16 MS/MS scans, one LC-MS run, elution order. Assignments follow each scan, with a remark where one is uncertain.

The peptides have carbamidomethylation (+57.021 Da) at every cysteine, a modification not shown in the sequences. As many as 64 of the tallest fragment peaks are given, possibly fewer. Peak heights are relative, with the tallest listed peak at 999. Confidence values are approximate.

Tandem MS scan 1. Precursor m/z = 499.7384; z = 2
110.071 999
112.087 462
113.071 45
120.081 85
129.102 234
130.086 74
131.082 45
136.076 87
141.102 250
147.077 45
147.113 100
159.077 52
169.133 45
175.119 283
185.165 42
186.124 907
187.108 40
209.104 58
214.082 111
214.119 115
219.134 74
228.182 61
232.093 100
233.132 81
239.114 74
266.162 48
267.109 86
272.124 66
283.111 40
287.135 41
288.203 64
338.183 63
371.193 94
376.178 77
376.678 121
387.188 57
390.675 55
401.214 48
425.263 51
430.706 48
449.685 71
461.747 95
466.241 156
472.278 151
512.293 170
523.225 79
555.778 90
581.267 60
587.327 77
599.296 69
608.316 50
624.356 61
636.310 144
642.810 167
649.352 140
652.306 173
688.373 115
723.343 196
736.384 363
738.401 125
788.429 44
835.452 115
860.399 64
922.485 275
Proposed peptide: M(+15.99)YTGNQLR
Conf.: less likely
Also possible: none found
Ions assigned: 175.12 y1 +R | 288.20 y2 +L | 587.33 y5 +GNQ | 688.37 y6 +T | 512.29 y4-18 | 283.11 a2 | 112.09 Imm-R-17 | 136.08 Imm-Y

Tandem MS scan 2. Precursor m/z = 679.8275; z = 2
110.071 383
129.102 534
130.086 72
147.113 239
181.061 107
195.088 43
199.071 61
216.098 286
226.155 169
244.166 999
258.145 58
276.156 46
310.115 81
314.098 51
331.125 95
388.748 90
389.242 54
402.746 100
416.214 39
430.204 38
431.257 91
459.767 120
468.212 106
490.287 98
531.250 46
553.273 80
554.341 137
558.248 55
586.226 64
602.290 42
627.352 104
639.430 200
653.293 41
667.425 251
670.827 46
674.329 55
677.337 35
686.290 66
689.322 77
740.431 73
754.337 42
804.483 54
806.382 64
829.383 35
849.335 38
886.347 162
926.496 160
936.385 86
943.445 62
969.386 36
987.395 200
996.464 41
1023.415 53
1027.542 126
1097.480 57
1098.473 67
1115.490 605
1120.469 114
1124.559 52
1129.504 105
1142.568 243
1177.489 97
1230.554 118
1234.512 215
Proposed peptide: SQDTGELHTLEK picked at isotope +1
Conf.: highly likely
Also possible: none found
Formula: C56H92N16O23
Monoisotopic mass: 1356.6521 Da
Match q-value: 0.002
Protein match: Cob(I)yrinic acid a,c-diamide adenosyltransferase (GQ588_08390, A0A857DJL0)
Protein positions: 43-54
Ions assigned: 147.11 y1 +K | 276.16 y2 +E | 389.24 y3 +L | 490.29 y4 +T | 627.35 y5 +H | 740.43 y6 +L | 926.50 y8 +GE | 1027.54 y9 +T | 1142.57 y10 +D | 216.10 b2 +SQ | 331.13 b3 +D | 129.10 y1-18 | 130.09 y1-17 | 258.15 y2-18 | 1124.56 y10-18 | 199.07 b2-17 | 314.10 b3-17 | 670.83 prec-17^2 | 110.07 Imm-H

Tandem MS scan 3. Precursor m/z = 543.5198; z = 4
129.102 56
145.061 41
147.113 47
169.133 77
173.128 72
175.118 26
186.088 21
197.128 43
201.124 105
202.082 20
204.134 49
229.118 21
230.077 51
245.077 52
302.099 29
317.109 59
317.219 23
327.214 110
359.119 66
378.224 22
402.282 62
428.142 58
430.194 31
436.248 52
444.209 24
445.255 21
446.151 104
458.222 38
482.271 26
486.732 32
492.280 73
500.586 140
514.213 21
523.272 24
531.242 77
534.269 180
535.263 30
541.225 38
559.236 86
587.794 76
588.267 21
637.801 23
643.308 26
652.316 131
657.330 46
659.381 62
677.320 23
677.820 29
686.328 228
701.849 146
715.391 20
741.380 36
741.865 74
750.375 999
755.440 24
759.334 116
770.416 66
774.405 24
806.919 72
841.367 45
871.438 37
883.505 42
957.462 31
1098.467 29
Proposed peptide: no peptide assigned

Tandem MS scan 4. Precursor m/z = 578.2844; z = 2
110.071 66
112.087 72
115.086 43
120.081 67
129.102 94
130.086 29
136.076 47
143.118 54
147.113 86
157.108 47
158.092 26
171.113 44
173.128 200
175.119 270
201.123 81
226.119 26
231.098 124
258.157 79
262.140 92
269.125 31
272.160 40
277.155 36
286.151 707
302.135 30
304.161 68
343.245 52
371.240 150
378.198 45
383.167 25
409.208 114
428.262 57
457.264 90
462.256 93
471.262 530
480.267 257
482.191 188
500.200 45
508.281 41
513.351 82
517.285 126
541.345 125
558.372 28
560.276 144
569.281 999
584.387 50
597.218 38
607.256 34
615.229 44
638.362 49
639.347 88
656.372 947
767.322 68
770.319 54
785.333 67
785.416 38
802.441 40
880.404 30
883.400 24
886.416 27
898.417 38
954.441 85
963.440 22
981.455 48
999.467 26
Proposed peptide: TVAIYSEEDK picked at isotope +1
Conf.: highly likely
Also possible: none found
Formula: C50H79N11O20
Monoisotopic mass: 1153.5503 Da
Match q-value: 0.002
Protein match: Pyruvate carboxylase (GQ588_04750, A0A857DFD8)
Protein positions: 32-41
Ions assigned: 147.11 y1 +K | 262.14 y2 +D | 607.26 y5 +SEE | 770.32 y6 +Y | 883.40 y7 +I | 954.44 y8 +A | 201.12 b2 +TV | 272.16 b3 +A | 129.10 y1-18 | 130.09 y1-17 | 173.13 a2 | 136.08 Imm-Y

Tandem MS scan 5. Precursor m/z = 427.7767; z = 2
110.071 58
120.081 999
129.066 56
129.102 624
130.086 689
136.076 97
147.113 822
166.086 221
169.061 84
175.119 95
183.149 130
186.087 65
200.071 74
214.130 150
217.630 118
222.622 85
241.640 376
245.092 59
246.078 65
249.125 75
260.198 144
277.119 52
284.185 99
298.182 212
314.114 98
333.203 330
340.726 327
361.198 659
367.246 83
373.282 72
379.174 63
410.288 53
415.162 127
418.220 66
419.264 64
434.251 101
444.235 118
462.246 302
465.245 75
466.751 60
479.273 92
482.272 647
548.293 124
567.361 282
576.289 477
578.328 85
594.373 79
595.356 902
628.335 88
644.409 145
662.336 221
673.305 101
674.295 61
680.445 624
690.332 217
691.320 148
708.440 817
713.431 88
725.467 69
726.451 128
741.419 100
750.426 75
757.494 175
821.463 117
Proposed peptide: PIRDLLK
Conf.: almost certain
Also possible: none found
Formula: C39H71N11O10
Monoisotopic mass: 853.5385 Da
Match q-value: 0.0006
Protein match: AbrB/MazE/SpoVT family DNA-binding domain-containing protein (GQ588_08465, A0A857DH82)
Protein positions: 17-23
Ions assigned: 147.11 y1 +K | 260.20 y2 +L | 373.28 y3 +L | 644.41 y5 +RD | 757.49 y6 +I | 367.25 b3 +PIR | 482.27 b4 +D | 241.64 b4^2 | 595.36 b5 +L | 298.18 b5^2 | 708.44 b6 +L | 129.10 y1-18 | 130.09 y1-17 | 465.25 b4-17 | 578.33 b5-17 | 183.15 a2 | 567.36 a5 | 680.45 a6 | 419.26 prec-17^2

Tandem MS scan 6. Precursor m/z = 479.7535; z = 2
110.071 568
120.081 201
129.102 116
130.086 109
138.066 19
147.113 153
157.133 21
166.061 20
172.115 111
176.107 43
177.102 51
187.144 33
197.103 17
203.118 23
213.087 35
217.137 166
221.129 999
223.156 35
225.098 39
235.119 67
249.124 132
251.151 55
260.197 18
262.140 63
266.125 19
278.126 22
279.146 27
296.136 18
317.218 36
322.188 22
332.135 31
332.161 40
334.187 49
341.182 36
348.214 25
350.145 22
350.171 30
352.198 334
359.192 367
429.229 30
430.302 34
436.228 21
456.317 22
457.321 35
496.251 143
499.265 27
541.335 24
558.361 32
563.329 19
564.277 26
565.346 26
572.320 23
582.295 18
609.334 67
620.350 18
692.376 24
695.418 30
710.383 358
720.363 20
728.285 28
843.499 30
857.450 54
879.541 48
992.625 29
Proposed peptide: TFTIHPDK
Conf.: almost certain
Also possible: none found
Formula: C44H67N11O13
Monoisotopic mass: 957.4920 Da
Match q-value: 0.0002
Protein match: Polyribonucleotide nucleotidyltransferase (pnp, A0A857DHG3)
Protein positions: 562-569
Termini: one end was not made by the enzyme
Ions assigned: 147.11 y1 +K | 262.14 y2 +D | 359.19 y3 +P | 496.25 y4 +H | 609.33 y5 +I | 710.38 y6 +T | 857.45 y7 +F | 429.23 y7^2 | 249.12 b2 +TF | 350.17 b3 +T | 129.10 y1-18 | 130.09 y1-17 | 341.18 y3-18 | 692.38 y6-18 | 332.16 b3-18 | 221.13 a2 | 213.09 internal-PD | 223.16 internal-IH-28 | 235.12 internal-HP | 251.15 internal-IH | 334.19 internal-TIH-18 | 350.15 internal-HPD | 352.20 internal-TIH | 499.27 internal-FTIH | 110.07 Imm-H | 120.08 Imm-F

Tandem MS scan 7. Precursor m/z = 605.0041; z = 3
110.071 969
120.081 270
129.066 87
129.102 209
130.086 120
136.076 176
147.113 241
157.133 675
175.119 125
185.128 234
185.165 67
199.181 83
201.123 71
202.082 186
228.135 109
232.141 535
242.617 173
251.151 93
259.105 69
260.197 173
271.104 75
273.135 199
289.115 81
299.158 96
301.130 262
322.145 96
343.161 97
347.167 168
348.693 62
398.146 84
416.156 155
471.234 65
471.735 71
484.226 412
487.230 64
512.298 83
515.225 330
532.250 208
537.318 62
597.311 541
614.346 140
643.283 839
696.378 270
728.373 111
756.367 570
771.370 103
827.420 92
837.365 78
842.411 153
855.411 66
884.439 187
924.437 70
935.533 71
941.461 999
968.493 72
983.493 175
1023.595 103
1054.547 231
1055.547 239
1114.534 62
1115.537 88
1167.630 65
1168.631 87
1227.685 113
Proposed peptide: ALSNSLGFGGHNATIILK
Conf.: highly likely
Also possible: none found
Formula: C81H133N23O24
Monoisotopic mass: 1811.9894 Da
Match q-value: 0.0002
Protein match: 3-oxoacyl-[acyl-carrier-protein] synthase 2 (fabF, A0A857DKU7)
Protein positions: 391-408
Termini: one end was not made by the enzyme
Ions assigned: 147.11 y1 +K | 260.20 y2 +L | 1023.60 y10 | 512.30 y10^2 | 1227.69 y12 +GF | 614.35 y12^2 | 185.13 b2 +AL | 129.10 y1-18 | 130.09 y1-17 | 157.13 a2 | 271.10 internal-SNS-18 | 289.12 internal-SNS | 110.07 Imm-H | 120.08 Imm-F

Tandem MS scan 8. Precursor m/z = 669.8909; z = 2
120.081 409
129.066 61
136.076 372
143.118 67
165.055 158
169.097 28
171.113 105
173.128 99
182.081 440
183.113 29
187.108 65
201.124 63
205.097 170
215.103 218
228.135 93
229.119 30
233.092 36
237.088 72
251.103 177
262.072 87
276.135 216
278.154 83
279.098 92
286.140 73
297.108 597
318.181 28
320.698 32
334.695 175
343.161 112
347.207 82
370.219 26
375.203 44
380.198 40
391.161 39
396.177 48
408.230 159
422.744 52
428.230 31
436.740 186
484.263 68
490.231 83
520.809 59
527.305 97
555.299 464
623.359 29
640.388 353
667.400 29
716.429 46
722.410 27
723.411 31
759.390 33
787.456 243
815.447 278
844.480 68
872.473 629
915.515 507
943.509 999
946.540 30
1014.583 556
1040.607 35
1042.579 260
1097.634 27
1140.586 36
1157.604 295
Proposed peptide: none found

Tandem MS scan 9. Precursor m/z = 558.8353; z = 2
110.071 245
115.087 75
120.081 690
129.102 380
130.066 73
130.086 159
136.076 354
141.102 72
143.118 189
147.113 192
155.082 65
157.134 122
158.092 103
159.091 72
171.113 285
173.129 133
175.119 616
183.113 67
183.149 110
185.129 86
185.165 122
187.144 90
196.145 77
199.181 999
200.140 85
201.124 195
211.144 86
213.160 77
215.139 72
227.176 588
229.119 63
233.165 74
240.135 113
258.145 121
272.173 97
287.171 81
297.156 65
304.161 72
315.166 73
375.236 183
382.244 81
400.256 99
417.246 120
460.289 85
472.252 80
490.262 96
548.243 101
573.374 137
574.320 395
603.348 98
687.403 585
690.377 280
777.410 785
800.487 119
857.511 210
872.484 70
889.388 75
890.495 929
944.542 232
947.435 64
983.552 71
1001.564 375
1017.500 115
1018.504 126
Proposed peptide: LLLSSLDISR
Conf.: almost certain
Also possible: none found
Formula: C49H89N13O16
Monoisotopic mass: 1115.6550 Da
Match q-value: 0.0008
Protein match: Aminotransferase class I/II-fold pyridoxal phosphate-dependent enzyme (GQ588_01810, A0A857DE10)
Protein positions: 265-274
Termini: one end was not made by the enzyme
Ions assigned: 175.12 y1 +R | 375.24 y3 +IS | 490.26 y4 +D | 603.35 y5 +L | 690.38 y6 +S | 777.41 y7 +S | 890.50 y8 +L | 227.18 b2 +LL | 158.09 y1-17 | 472.25 y4-18 | 872.48 y8-18 | 199.18 a2

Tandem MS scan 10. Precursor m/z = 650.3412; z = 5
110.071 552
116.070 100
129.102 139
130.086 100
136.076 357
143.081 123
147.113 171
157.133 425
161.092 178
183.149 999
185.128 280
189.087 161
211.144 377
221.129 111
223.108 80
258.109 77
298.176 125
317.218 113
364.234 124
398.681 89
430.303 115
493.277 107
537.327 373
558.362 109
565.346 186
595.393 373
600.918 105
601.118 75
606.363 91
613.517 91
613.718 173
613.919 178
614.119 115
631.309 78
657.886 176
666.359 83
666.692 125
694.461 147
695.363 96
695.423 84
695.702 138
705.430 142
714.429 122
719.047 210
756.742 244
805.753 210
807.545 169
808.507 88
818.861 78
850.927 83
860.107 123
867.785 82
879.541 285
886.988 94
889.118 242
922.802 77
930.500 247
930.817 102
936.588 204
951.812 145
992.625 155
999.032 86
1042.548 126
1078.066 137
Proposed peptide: LAPLSTSYM(+15.99)IASHSSEELGQHLALHQLGLK
Conf.: highly likely
Also possible: none found
Formula: C143H231N39O45S
Monoisotopic mass: 3246.6707 Da
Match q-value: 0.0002
Protein match: Nicotinate-nucleotide--dimethylbenzimidazole phosphoribosyltransferase (cobT, A0A857DIK5)
Protein positions: 298-327
Ions assigned: 147.11 y1 +K | 317.22 y3 +GL | 430.30 y4 +L | 558.36 y5 +Q | 695.42 y6 +H | 808.51 y7 +L | 879.54 y8 +A | 992.63 y9 +L | 565.35 y10^2 +H | 657.89 y12^2 +GQ | 714.43 y13^2 +L | 886.99 y16^2 +SEE | 930.50 y17^2 +S | 999.03 y18^2 +H | 666.36 y18^3 | 1042.55 y19^2 +S | 695.36 y19^3 | 1078.07 y20^2 +A | 719.05 y20^3 | 756.74 y21^3 +I | 805.75 y22^3 +M(+15.99) | 860.11 y23^3 +Y | 889.12 y24^3 +S | 922.80 y25^3 +T | 951.81 y26^3 +S | 613.52 y28^5 +PL | 185.13 b2 +LA | 129.10 y1-18 | 130.09 y1-17 | 157.13 a2 | 161.09 internal-ST-28 | 183.15 internal-PL-28 | 189.09 internal-ST | 211.14 internal-PL | 298.18 internal-PLS | 110.07 Imm-H | 136.08 Imm-Y | 613.72 y28^5+i | 613.92 y28^5+2i | 614.12 y28^5+3i | 666.69 y18^3+i | 695.70 y19^3+i

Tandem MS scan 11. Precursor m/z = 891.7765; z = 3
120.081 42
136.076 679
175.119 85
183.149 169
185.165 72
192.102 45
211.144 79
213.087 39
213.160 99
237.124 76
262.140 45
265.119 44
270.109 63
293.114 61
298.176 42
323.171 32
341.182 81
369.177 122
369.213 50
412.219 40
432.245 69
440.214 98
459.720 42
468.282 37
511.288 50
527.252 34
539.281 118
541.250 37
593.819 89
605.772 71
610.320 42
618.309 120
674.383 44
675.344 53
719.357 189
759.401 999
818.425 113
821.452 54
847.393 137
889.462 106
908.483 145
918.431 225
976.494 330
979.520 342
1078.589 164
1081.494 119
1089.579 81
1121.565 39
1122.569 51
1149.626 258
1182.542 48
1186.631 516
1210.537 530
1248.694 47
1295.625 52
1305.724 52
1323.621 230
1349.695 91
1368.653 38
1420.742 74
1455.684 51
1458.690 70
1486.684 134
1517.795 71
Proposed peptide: LREEFGDAYEIYPISAVTGEGIDK picked at isotope +1
Conf.: almost certain
Also possible: none found
Formula: C120H182N28O41
Monoisotopic mass: 2671.3017 Da
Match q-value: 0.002
Protein match: GTPase Obg (obgE, A0A857DEL4)
Protein positions: 295-318
Ions assigned: 262.14 y2 +DK | 432.25 y4 +GI | 618.31 y6 +GE | 719.36 y7 +T | 818.43 y8 +V | 889.46 y9 +A | 976.49 y10 +S | 1089.58 y11 +I | 1186.63 y12 +P | 593.82 y12^2 | 1349.70 y13 +Y | 675.34 b5 | 847.39 b7 +GD | 918.43 b8 +A | 459.72 b8^2 | 1081.49 b9 +Y | 541.25 b9^2 | 1210.54 b10 +E | 605.77 b10^2 | 1323.62 b11 +I | 1486.68 b12 +Y | 1182.54 a10 | 1295.63 a11 | 1458.69 a12 | 183.15 internal-PI-28 | 211.14 internal-PI | 265.12 internal-YE-28 | 293.11 internal-YE | 298.18 internal-PIS | 369.21 internal-PISA | 468.28 internal-PISAV | 120.08 Imm-F | 136.08 Imm-Y

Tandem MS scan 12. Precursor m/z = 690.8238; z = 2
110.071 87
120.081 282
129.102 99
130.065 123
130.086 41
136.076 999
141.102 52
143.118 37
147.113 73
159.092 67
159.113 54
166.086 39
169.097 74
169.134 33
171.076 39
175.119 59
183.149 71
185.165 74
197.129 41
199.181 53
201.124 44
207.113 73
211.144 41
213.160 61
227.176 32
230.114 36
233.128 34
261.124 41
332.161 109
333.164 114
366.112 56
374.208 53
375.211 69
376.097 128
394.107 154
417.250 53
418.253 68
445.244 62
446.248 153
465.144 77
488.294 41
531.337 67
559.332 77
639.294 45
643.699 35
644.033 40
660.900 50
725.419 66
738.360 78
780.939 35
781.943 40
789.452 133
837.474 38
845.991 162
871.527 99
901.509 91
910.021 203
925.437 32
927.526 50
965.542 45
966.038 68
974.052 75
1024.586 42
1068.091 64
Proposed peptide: AGLHMEVWQYF
Conf.: less likely
Also possible: none found
Ions assigned: 166.09 y1 +F | 639.29 b6 | 738.36 b7 +V | 110.07 Imm-H | 120.08 Imm-F | 136.08 Imm-Y | 159.09 Imm-W

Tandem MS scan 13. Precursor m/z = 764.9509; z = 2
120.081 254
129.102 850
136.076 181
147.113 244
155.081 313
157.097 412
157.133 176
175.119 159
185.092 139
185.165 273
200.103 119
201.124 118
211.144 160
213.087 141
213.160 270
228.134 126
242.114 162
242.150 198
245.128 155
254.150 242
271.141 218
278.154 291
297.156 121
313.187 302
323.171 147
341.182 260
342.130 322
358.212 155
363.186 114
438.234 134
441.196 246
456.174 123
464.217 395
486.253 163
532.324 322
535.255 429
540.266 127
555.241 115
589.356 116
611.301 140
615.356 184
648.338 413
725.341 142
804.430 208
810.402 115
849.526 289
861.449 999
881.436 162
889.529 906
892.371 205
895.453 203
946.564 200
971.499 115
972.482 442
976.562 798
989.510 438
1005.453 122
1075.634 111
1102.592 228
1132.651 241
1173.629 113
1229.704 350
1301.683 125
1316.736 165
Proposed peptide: VLSPGVSPFLPFIR
Conf.: almost certain
Also possible: none found
Formula: C75H117N17O17
Monoisotopic mass: 1527.8813 Da
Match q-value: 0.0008
Protein match: UDP-N-acetylmuramoylalanine--D-glutamate ligase (murD, A0A857DK51)
Protein positions: 72-85
Termini: one end was not made by the enzyme
Ions assigned: 175.12 y1 +R | 532.32 y4 +PFI | 889.53 y7 +PFL | 976.56 y8 +S | 1075.63 y9 +V | 1132.65 y10 +G | 1229.70 y11 +P | 615.36 y11^2 | 1316.74 y12 +S | 213.16 b2 +VL | 185.17 a2 | 242.11 internal-SPG | 254.15 internal-PGV | 341.18 internal-SPGV | 358.21 internal-PFL | 438.23 internal-PGVSP | 120.08 Imm-F

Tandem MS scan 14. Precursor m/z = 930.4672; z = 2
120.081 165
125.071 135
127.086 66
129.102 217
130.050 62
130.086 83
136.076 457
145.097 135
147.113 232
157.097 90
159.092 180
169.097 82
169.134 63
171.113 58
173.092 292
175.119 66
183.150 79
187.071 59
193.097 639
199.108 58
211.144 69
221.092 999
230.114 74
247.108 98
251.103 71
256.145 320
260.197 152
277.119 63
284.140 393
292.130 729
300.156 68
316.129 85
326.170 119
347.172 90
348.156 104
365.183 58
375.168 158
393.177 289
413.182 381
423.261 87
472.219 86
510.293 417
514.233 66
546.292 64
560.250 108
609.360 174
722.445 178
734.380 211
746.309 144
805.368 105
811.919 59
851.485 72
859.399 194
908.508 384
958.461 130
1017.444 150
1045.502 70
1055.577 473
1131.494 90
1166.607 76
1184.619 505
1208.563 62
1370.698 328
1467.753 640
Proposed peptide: GYATPWEFGELVSYIK
Conf.: almost certain
Also possible: none found
Formula: C90H126N18O25
Monoisotopic mass: 1858.9142 Da
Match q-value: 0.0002
Protein match: 2-isopropylmalate synthase (leuA, A0A857DJ76)
Protein positions: 172-187
Termini: one end was not made by the enzyme
Ions assigned: 147.11 y1 +K | 260.20 y2 +I | 423.26 y3 +Y | 510.29 y4 +S | 609.36 y5 +V | 722.45 y6 +L | 851.49 y7 +E | 908.51 y8 +G | 1055.58 y9 +F | 1184.62 y10 +E | 1370.70 y11 +W | 1467.75 y12 +P | 734.38 y12^2 | 221.09 b2 +GY | 292.13 b3 +A | 393.18 b4 +T | 129.10 y1-18 | 130.09 y1-17 | 1166.61 y10-18 | 375.17 b4-18 | 472.22 b5-18 | 193.10 a2 | 365.18 a4 | 145.10 internal-AT-28 | 171.11 internal-TP-28 | 173.09 internal-AT | 187.07 internal-GE | 199.11 internal-TP | 251.10 internal-SY | 256.15 internal-PW-28 | 277.12 internal-EF | 284.14 internal-PW | 300.16 internal-GEL | 316.13 internal-WE | 413.18 internal-PWE | 514.23 internal-TPWE | 560.25 internal-PWEF | 746.31 internal-PWEFGE | 120.08 Imm-F | 136.08 Imm-Y | 159.09 Imm-W

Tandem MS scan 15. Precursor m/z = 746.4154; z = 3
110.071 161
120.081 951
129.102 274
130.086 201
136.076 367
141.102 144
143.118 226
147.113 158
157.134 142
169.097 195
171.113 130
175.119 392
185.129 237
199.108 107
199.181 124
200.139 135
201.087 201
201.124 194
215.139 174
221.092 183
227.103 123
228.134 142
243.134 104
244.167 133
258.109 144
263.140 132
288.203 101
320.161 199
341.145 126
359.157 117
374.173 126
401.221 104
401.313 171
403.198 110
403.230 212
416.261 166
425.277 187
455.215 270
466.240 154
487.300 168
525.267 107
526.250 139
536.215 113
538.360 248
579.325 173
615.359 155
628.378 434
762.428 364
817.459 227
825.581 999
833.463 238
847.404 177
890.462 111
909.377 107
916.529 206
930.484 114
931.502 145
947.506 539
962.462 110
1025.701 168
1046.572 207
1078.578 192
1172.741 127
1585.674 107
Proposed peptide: VVGPEEPLSLGIVNAFQAAGLR
Conf.: highly likely
Also possible: none found
Formula: C101H165N27O30
Monoisotopic mass: 2236.2216 Da
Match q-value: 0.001
Protein match: Phosphoribosylamine--glycine ligase (purD, A0A857DHC5)
Protein positions: 76-97
Termini: one end was not made by the enzyme
Ions assigned: 175.12 y1 +R | 288.20 y2 +L | 416.26 y4 +AG | 487.30 y5 +A | 615.36 y6 +Q | 762.43 y7 +F | 833.46 y8 +A | 947.51 y9 +N | 1046.57 y10 +V | 1078.58 b11 | 930.48 y9-17 | 890.46 b9-18 | 120.08 Imm-F

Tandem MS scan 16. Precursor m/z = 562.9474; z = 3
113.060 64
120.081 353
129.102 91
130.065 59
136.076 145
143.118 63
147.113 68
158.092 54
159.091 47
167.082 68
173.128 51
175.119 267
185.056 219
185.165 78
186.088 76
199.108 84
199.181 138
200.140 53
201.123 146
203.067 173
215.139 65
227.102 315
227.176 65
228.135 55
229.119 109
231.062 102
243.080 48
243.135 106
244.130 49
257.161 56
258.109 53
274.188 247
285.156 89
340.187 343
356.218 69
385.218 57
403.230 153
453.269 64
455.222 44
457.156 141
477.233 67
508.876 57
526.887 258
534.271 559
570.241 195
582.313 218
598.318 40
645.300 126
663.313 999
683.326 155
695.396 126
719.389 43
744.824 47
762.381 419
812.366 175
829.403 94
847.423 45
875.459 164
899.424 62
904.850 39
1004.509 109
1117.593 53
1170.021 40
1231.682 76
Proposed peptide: DDPELLELVEMEVR
Conf.: almost certain
Also possible: none found
Formula: C72H119N17O27S
Monoisotopic mass: 1685.8182 Da
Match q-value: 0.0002
Protein match: Elongation factor Tu (tuf, A0A857DGL7)
Protein positions: 142-155
Termini: one end was not made by the enzyme
Ions assigned: 175.12 y1 +R | 274.19 y2 +V | 403.23 y3 +E | 534.27 y4 +M | 663.31 y5 +E | 762.38 y6 +V | 875.46 y7 +L | 1004.51 y8 +E | 1117.59 y9 +L | 231.06 b2 +DD | 457.16 b4 +PE | 570.24 b5 +L | 683.33 b6 +L | 812.37 b7 +E | 158.09 y1-17 | 257.16 y2-17 | 385.22 y3-18 | 645.30 y5-18 | 203.07 a2 | 199.11 internal-PE-28 | 199.18 internal-LL-28 | 201.12 internal-VE-28 | 215.14 internal-EL-28 | 227.10 internal-PE | 227.18 internal-LL | 229.12 internal-VE | 243.14 internal-EL | 340.19 internal-PEL | 356.22 internal-ELL | 453.27 internal-PELL | 582.31 internal-PELLE | 695.40 internal-PELLEL

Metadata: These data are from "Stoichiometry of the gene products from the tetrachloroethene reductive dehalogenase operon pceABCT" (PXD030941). The specimen is from Dehalobacter restrictus. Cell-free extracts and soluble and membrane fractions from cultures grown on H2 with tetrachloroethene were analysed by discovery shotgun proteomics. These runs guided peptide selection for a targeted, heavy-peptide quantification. The protein sample was treated with trypsin for digestion. These are HCD spectra acquired on Orbitrap Exploris 480.